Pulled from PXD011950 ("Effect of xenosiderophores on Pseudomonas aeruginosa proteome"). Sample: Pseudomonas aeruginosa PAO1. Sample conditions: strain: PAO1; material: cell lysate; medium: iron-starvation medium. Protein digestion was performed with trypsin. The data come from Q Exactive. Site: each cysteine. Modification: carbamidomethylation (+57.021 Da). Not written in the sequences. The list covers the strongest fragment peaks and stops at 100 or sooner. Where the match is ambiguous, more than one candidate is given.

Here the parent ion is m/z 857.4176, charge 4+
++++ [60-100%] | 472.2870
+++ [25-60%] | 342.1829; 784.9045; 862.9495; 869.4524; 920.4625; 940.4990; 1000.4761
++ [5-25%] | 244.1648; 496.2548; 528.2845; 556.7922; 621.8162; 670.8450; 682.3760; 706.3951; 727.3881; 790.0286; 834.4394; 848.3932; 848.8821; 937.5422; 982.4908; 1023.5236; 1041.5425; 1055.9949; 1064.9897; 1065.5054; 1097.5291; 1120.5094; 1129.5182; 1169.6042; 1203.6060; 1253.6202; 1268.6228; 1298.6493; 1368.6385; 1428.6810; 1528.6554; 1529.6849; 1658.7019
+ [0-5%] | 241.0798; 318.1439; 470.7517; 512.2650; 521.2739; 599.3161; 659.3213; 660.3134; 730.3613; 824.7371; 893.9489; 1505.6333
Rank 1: MPIPGPLYATQEECDGVDIVEGSQPRDPSIR 65%; else PMIPGPLYATQEECDGVDIVEGSQPRDPSIR 30%
Assignments, assuming the first: 472.2870 -> y4; 528.2845 -> y9++; 556.7922 -> y10++; 670.8450 -> y12++; 727.3881 -> y13++; 784.9045 -> y14++; 834.4394 -> y15++; 862.9495 -> y16++; 920.4625 -> y17++; 1000.4761 -> y18++; 1064.9897 -> y19++; 1129.5182 -> y20++; 342.1829 -> b3; 496.2548 -> b5; 706.3951 -> b7; 869.4524 -> b8; 940.4990 -> b9; 1041.5425 -> b10; 1169.6042 -> b11; 1298.6493 -> b12; 1055.9949 -> y19-H2O++; 1120.5094 -> y20-H2O++; 1023.5236 -> b10-H2O; 599.3161 -> PGPLYA internal